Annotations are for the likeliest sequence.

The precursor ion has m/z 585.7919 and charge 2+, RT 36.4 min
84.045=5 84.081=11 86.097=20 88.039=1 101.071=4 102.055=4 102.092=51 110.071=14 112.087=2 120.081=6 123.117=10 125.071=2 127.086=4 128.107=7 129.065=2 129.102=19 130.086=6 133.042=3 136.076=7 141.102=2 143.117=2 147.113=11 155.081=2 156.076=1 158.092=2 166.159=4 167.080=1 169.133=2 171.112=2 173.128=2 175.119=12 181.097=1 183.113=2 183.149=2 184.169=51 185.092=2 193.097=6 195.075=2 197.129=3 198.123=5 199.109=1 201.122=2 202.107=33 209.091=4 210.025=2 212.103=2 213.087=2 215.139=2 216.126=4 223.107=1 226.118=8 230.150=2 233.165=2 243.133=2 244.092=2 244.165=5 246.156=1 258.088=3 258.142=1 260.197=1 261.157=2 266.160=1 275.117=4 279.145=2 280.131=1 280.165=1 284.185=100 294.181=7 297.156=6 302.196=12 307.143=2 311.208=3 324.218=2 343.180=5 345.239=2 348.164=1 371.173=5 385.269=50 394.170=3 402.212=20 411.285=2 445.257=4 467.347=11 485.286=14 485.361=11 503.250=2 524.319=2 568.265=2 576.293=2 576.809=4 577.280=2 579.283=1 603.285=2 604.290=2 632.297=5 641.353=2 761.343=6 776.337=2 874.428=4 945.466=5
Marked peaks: 175.119 (y1 +R), 246.156 (y2 +A), 503.250 (y4 +EQ), 632.297 (y5 +E), 761.343 (y6 +E), 874.428 (y7 +L), 945.466 (y8 +A), 155.081 (b1 +(+26)-Q), 226.118 (b2 +A), 297.156 (b3 +A), 158.092 (y1-NH3), 209.091 (b2-NH3), 279.145 (b3-H2O), 280.131 (b3-NH3), 127.086 (a1), 198.123 (a2), 577.280 (parent-NH3++), 84.045 (immonium E-H2O), 86.097 (immonium L/I), 101.071 (immonium Q), 102.055 (immonium E), 112.087 (immonium R-NH3)
Ranking:
* (+26)-QAALEEEQAR, 35%

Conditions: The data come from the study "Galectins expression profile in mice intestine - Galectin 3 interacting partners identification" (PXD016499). The analysed material came from Mus musculus. Recorded for this sample: strain: C57BL/6; material: jejunum enterocytes. Digest: trypsin. Acquired with HCD fragmentation.